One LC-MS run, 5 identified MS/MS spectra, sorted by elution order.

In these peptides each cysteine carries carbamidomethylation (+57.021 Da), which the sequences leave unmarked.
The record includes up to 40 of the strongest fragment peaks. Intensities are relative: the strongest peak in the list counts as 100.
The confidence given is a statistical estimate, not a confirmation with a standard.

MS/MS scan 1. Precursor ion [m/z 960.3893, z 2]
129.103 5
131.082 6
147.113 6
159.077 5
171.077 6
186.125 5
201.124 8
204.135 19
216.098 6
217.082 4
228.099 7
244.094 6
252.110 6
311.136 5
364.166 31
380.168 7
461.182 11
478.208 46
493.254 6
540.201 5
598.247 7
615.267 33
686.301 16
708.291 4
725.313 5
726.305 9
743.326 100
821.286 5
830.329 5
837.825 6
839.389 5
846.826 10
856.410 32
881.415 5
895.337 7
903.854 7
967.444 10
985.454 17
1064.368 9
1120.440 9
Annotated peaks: 129.103 -> y1-H2O, 147.113 -> y1, 186.125 -> y2-H2O, 204.135 -> y2, 216.098 -> NE-CO internal, 217.082 -> TD internal, 244.094 -> NE internal, 252.110 -> HN internal, 364.166 -> y3, 380.168 -> GAHN internal, 461.182 -> y4-NH3, 478.208 -> y4, 615.267 -> y5, 686.301 -> y6, 726.305 -> y7-NH3, 743.326 -> y7, 839.389 -> y8-NH3, 856.410 -> y8, 967.444 -> y9-H2O, 985.454 -> y9, 1064.368 -> b8
Candidate sequences:
- [+42.0106]-CTDINECEIGAHNCGK (very strong)
Formula: C74H118N24O30S3
Precursor error: +1.7 ppm
Taxon: Homo sapiens

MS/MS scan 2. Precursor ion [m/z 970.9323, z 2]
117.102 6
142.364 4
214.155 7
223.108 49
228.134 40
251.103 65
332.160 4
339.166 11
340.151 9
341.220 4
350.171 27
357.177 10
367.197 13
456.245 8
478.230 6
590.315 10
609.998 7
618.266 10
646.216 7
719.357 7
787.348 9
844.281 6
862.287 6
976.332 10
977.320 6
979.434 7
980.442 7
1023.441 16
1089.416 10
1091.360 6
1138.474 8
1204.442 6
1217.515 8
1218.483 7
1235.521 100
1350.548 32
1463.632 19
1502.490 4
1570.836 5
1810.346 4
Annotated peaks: 223.108 -> a2, 228.134 -> VQ internal, 251.103 -> b2, 332.160 -> b3-H2O, 341.220 -> VQL internal, 350.171 -> b3, 357.177 -> QLD internal, 456.245 -> VQLD internal, 478.230 -> b4, 590.315 -> y5, 618.266 -> y11++, 646.216 -> PDGSCE internal, 719.357 -> y6, 787.348 -> y14-H2O++, 1023.441 -> y9, 1138.474 -> y10, 1217.515 -> y11-H2O, 1218.483 -> y11-NH3, 1235.521 -> y11, 1350.548 -> y12, 1463.632 -> y13
Candidate sequences:
- SYVQLDPDGSCESENIK (very strong)
Formula: C80H125N21O33S
Precursor error: +1.6 ppm
Taxon: Homo sapiens

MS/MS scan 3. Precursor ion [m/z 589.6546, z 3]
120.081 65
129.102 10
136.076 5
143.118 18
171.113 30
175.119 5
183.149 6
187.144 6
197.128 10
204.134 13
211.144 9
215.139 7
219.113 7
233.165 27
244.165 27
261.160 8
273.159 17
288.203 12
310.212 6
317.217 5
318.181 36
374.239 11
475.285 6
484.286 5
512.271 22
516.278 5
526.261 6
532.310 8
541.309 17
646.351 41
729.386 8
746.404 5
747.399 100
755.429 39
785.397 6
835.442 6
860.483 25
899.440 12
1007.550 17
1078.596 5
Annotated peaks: 120.081 -> immonium F, 129.102 -> y1-H2O, 143.118 -> VA-CO internal, 171.113 -> VA internal, 187.144 -> IT-CO internal, 197.128 -> IT-H2O internal, 204.134 -> y2, 215.139 -> IT internal, 219.113 -> AF internal, 233.165 -> FI-CO internal, 261.160 -> FI internal, 317.217 -> y3, 318.181 -> VAF internal, 374.239 -> y4, 475.285 -> y5, 532.310 -> y6, 646.351 -> y8, 729.386 -> y9-H2O, 747.399 -> y9, 860.483 -> y10, 1007.550 -> y11, 1078.596 -> y12
Candidate sequences:
- [+42.0106]-SFQGKVAFITGGGTGLGK (very strong)
Formula: C80H127N21O24
Precursor error: +3.2 ppm
Taxon: Homo sapiens

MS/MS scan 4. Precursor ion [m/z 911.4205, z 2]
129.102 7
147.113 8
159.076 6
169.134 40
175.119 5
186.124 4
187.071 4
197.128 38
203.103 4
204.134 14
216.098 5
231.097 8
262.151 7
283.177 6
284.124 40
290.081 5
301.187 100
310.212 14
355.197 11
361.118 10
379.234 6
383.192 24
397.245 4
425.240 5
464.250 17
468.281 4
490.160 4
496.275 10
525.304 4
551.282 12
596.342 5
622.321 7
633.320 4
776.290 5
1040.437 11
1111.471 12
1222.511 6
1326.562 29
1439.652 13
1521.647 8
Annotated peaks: 129.102 -> y1-H2O, 147.113 -> y1, 159.076 -> a2, 169.134 -> PV-CO internal, 186.124 -> y2-H2O, 187.071 -> b2, 197.128 -> PV internal, 204.134 -> y2, 216.098 -> SQ internal, 283.177 -> y3-H2O, 284.124 -> b3, 290.081 -> EC internal, 301.187 -> y3, 310.212 -> PVL internal, 355.197 -> a4, 361.118 -> AEC internal, 383.192 -> b4, 397.245 -> PVLS internal, 464.250 -> y4, 468.281 -> a5, 490.160 -> AECE internal, 496.275 -> b5, 525.304 -> PVLSQ internal, 551.282 -> y5, 596.342 -> PVLSQA internal, 622.321 -> y6, 1040.437 -> y9, 1111.471 -> y10, 1222.511 -> y11-NH3, 1326.562 -> y12, 1439.652 -> y13, 1521.647 -> b14
Candidate sequences:
- DAPVLSQAECEASYPGK (very strong)
Formula: C77H120N20O29S
Precursor error: +0.8 ppm
Taxon: Homo sapiens

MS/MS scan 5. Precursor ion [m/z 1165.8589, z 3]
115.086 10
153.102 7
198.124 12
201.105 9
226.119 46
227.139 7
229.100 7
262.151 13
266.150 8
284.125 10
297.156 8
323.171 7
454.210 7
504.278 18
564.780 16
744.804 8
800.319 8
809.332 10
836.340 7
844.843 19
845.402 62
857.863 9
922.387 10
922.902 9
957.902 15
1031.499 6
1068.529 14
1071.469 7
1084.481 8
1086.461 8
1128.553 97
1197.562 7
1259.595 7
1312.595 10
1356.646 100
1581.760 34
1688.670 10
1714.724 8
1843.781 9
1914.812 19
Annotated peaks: 198.124 -> PQ-CO internal, 201.105 -> PM-CO internal, 226.119 -> PQ internal, 227.139 -> b2, 229.100 -> PM internal, 262.151 -> y2, 284.125 -> PGE internal, 297.156 -> APQ internal, 323.171 -> PQP internal, 454.210 -> PQPM internal, 504.278 -> y4, 564.780 -> y10++, 845.402 -> y7, 857.863 -> b17++, 922.387 -> b18++, 957.902 -> b19++, 1031.499 -> y9, 1084.481 -> b11, 1128.553 -> y10, 1197.562 -> b12, 1259.595 -> y11, 1312.595 -> b13, 1356.646 -> y12, 1581.760 -> y14, 1714.724 -> b17, 1843.781 -> b18, 1914.812 -> b19
Candidate sequences:
- [+42.0106]-ALPGEGHGGEHLDSEGEEAPQPMPSVPEDLESR (strong)
Formula: C146H223N41O57S
Precursor error: +0.5 ppm

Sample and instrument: The biological source of the sample is Homo sapiens. Experimental condition: clinical group: histologically normal; time: adult; material: pancreas; extract: basic reversed-phase peptide fractionation; method: basic reversed-phase fractionation, LTQ Orbitrap Elite; fraction: 19. Fragmented using HCD.